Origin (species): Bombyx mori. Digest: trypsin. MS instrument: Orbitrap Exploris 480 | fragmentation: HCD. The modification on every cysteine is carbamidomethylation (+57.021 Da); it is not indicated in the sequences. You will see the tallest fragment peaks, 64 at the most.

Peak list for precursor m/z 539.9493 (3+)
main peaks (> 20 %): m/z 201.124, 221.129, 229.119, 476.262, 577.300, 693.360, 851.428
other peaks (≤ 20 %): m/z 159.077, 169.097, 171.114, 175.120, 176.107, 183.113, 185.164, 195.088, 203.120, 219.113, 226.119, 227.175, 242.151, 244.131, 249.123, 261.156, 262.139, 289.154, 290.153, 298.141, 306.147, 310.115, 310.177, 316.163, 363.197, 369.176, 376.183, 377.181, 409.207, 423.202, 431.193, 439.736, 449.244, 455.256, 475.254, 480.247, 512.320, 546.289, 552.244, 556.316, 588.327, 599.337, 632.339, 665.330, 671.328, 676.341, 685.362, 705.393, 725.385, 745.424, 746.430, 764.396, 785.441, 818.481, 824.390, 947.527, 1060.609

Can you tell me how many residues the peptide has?
Residue count: 14.

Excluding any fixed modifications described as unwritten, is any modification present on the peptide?
No reportable modification.

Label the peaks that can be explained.
221.129 [a2]; 244.131 [y2-H2O]; 249.123 [b2]; 262.139 [y2]; 289.154 [y5²⁺]; 310.115 [int. DGH]; 409.207 [y3]; 423.202 [int. DGHL]; 431.193 [int. PAFD]; 480.247 [y4]; 577.300 [y5]; 599.337 [y10²⁺]; 685.362 [y12²⁺]; 705.393 [y6]; 818.481 [y7]; 947.527 [y8]; 1060.609 [y9]

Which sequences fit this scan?
TFDGHLELKPAFDK
Chance of being right: 99%
Other possibilities: none